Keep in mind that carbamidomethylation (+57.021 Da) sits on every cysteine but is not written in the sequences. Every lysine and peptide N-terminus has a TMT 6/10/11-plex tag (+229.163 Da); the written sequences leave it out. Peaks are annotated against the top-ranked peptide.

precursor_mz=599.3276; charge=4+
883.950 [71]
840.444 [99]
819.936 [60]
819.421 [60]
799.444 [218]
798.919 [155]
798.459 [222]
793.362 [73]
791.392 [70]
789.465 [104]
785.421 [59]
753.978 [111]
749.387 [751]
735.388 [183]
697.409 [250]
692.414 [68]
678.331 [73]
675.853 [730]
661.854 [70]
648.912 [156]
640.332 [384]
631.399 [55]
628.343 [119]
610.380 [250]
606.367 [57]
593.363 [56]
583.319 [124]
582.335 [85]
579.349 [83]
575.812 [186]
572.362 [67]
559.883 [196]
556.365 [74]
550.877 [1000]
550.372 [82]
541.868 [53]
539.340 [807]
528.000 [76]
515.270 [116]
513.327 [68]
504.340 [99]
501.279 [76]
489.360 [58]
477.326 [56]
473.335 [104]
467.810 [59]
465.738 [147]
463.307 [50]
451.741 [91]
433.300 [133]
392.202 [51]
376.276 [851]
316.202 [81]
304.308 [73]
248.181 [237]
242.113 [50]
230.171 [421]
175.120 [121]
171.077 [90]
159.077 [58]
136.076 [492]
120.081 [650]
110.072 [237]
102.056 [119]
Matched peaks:
ion	m/z
immonium E	102.056
immonium F	120.081
immonium Y	136.076
internal SA	159.077
whole tag	230.171
y1	376.276
y2	539.340
b6++	575.812
y3	610.380
b7++	640.332
b8++	675.853
b4	678.331
y4	697.409
internal FDDK	735.388
b9++	749.387
b5	793.362
y5	798.459
b10++	798.919
b11-H2O++	840.444
b12-H2O++	883.950
Interpretation: GEFDDKEAFVTSAYK
Match confidence: very high, 99%
Elemental formula: C101[13C]12H171N20[15N]3O33 | Share of listed intensity explained: 57% | Cleavages seen: 11 of 14 | Neutral mass: 2393.281 Da

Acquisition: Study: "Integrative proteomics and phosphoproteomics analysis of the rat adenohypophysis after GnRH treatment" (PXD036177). The sample under study is from Rattus norvegicus. Sample details: material: adenohypophysis; multiplexed conditions: negative control and GnRH (gonadorelin) treated. Proteolysis was carried out with trypsin. Instrument and fragmentation method: Q Exactive HF, HCD.